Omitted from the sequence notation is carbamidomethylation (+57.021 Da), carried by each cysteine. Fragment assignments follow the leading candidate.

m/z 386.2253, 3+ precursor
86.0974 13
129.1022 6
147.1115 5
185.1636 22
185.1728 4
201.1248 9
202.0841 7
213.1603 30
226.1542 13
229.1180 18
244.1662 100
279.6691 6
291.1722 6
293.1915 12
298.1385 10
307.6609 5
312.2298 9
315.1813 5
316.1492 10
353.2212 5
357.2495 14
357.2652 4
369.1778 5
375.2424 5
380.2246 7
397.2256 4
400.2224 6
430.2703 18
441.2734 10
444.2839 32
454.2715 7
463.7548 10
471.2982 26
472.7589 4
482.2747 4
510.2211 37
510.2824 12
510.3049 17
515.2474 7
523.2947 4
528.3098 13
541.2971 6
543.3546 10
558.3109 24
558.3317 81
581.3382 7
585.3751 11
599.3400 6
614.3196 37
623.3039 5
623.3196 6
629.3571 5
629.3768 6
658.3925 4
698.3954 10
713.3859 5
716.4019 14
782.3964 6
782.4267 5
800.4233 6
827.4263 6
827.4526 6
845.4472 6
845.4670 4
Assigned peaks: 147.1115 -> y1 | 244.1662 -> y2 | 357.2495 -> y3 | 471.2982 -> y4 | 558.3317 -> y5 | 279.6691 -> y5++ | 629.3571 -> y6 | 315.1813 -> y6++ | 716.4019 -> y7 | 845.4472 -> y8 | 472.7589 -> y9++ | 213.1603 -> b2 | 312.2298 -> b3 | 441.2734 -> b4 | 528.3098 -> b5 | 599.3400 -> b6 | 800.4233 -> b8 | 129.1022 -> y1-H2O | 226.1542 -> y2-H2O | 454.2715 -> y4-NH3 | 541.2971 -> y5-NH3 | 698.3954 -> y7-H2O | 827.4263 -> y8-H2O | 463.7548 -> y9-H2O++ | 510.2824 -> b5-H2O | 581.3382 -> b6-H2O | 782.3964 -> b8-H2O | 185.1636 -> a2 | 380.2246 -> precursor-H2O+++ | 201.1248 -> int. VE-CO | 202.0841 -> int. SN | 229.1180 -> int. VE | 86.0974 -> imm(L/I)
Candidate: VIVESASNIPK - 99%
Modifications: none
Chemical formula: C51H89N13O17
Theoretical neutral mass: 1155.6499 Da
Mass error: +3.6 ppm
Matched intensity: 61%
Bonds covered: 9 of 10
Protein: Myoferlin (MYOF, Q9NZM1)
Taxon: Homo sapiens
Observed mass: 1155.654 Da
Residues the ladder does not order: V1-I2

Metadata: Origin (species): Homo sapiens. Deep one-shot shotgun proteome profiling of an adult human dermal fibroblast cell line using a two-meter monolithic silica C18 capillary column without prefractionation. Triplicate measurements were merged to build a customised protein database for a project on iPS cells. The protein sample was treated with trypsin for digestion. The instrument in this experiment was TripleTOF 5600.